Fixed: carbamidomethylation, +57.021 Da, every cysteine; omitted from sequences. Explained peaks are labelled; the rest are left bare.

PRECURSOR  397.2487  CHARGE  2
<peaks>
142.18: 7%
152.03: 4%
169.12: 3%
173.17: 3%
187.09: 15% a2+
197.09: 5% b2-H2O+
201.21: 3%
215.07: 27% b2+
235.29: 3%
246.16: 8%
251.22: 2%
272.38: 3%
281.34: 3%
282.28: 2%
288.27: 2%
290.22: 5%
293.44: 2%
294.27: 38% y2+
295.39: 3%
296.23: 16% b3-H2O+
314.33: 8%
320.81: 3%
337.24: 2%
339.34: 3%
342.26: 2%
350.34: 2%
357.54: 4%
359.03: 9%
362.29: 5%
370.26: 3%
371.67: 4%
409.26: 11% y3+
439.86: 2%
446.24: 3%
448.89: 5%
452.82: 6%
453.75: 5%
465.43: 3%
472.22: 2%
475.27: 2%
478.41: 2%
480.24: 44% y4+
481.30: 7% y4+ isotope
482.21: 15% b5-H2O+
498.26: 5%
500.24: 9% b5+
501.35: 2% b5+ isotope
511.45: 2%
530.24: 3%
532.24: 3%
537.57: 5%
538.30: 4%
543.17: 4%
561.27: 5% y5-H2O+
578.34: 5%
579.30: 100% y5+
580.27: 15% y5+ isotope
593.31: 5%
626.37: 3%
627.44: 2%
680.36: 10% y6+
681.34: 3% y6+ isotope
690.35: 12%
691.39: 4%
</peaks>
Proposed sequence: LTVADIR[+6.0201] [firm]
Modified residues: a heavy SILAC label on R7
Elemental formula: C28[13C]6H62N10O11
Monoisotopic mass: 792.4801 Da
Mass error: +3.5 ppm
Cleavages seen: 5 of 6
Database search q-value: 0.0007

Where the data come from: organism=Homo sapiens. Experimental condition: strain: RPE-1; material: cell lysate; extract: GFP nanotrap immunoprecipitation; silac channels: GFP (light), GFP-SNX3 (medium), GFP-SNX12 (heavy). Proteins were proteolysed with trypsin. Run on LTQ Orbitrap Velos, fragmented with CID. The fragment scans are low resolution (about ±0.5 m/z).